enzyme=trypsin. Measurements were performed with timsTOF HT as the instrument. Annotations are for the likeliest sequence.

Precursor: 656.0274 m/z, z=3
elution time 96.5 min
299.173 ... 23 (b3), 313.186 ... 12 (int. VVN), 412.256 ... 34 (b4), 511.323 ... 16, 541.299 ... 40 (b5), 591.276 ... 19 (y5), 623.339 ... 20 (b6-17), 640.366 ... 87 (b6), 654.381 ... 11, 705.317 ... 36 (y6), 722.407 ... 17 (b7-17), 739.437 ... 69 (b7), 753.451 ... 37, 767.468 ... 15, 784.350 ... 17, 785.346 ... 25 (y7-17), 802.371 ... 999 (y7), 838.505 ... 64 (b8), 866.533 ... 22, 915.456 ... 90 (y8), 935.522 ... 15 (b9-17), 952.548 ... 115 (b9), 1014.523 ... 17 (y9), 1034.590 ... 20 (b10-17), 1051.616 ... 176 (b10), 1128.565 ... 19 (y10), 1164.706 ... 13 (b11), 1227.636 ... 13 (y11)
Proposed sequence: ANILEVVVNVIPNTEGER, probability 0.99
Chemical formula: C85H144N24O29
Explained intensity: 94%
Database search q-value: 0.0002
Observed mass: 1965.060 Da